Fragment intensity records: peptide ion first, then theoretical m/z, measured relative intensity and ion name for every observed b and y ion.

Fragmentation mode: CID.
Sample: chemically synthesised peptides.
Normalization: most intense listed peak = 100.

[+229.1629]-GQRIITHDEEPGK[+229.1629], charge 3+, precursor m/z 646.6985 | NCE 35
```text
(1408.738,3) (b10)
(1150.653,2) (b8)
(1040.521,3) (y7)
(1035.626,2) (b7)
(903.462,12) (y6)
(898.567,5) (b6)
(826.452,3) (y12++)
(797.519,9) (b5)
(788.435,38) (y5)
(781.910,7) (b12++)
(753.399,5) (b11++)
(704.873,100) (b10++)
(684.435,5) (b4)
(659.393,10) (y4)
(640.351,22) (b9++)
(627.830,48) (y9++)
(575.830,86) (b8++)
(571.351,12) (b3)
(530.350,88) (y3)
(520.764,9) (y7++)
(518.317,14) (b7++)
(449.787,7) (b6++)
(433.297,9) (y2)
(415.250,5) (b2)
(399.263,5) (b5++)
(394.721,2) (y5++)
(376.276,26) (y1)
(342.721,3) (b4++)
(330.200,3) (y4++)
(287.192,2) (b1)
(286.179,5) (b3++)
(265.679,3) (y3++)
```

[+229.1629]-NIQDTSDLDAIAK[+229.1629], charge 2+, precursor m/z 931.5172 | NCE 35
```text
(1518.821,10) (y12)
(1486.759,18) (b12)
(1415.722,24) (b11)
(1405.737,15) (y11)
(1302.637,19) (b10)
(1277.679,19) (y10)
(1231.600,83) (b9)
(1162.652,72) (y9)
(1116.573,11) (b8)
(1061.604,14) (y8)
(1003.489,63) (b7)
(974.572,8) (y7)
(888.462,7) (b6)
(859.545,59) (y6)
(801.430,12) (b5)
(746.461,14) (y5)
(700.383,95) (b4)
(631.434,100) (y4)
(585.356,20) (b3)
(560.397,11) (y3)
(457.297,20) (b2)
(447.313,36) (y2)
(430.276,2) (y6++)
(376.276,21) (y1)
(344.213,18) (b1)
```

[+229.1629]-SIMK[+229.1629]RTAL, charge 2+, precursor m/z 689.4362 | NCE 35
```text
(1175.734,1) (b6)
(1061.670,23) (y7)
(948.586,29) (y6)
(918.585,10) (b4)
(817.546,14) (y5)
(623.889,100) (b7++)
(588.370,33) (b6++)
(561.327,18) (b3)
(537.847,43) (b5++)
(531.339,16) (y7++)
(474.797,6) (y6++)
(460.288,15) (y4)
(430.286,16) (b2)
(409.276,3) (y5++)
(317.202,21) (b1)
(230.648,27) (y4++)
```

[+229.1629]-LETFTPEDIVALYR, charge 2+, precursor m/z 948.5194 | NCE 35
```text
(1721.920,8) (b13)
(1558.857,8) (b12)
(1553.785,28) (y13)
(1445.773,10) (b11)
(1424.742,40) (y12)
(1374.735,11) (b10)
(1323.694,25) (y11)
(1275.667,10) (b9)
(1176.626,36) (y10)
(1162.583,75) (b8)
(1075.578,77) (y9)
(1047.556,10) (b7)
(978.525,2) (y8)
(918.513,4) (b6)
(849.483,16) (y7)
(821.461,67) (b5)
(777.396,16) (y13++)
(734.456,100) (y6)
(720.413,36) (b4)
(621.372,5) (y5)
(573.345,29) (b3)
(522.303,6) (y4)
(472.297,34) (b2)
(451.266,3) (y3)
(343.254,14) (b1)
(338.182,2) (y2)
```

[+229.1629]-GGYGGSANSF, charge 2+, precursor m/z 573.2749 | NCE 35
```text
(980.464,35) (b9)
(893.431,100) (b8)
(779.389,76) (b7)
(708.351,53) (b6)
(639.273,24) (y7)
(621.319,24) (b5)
(525.230,24) (y5)
(507.276,35) (b3)
(438.198,18) (y4)
(367.161,24) (y3)
(344.213,6) (b2)
(253.118,47) (y2)
(166.086,12) (y1)
```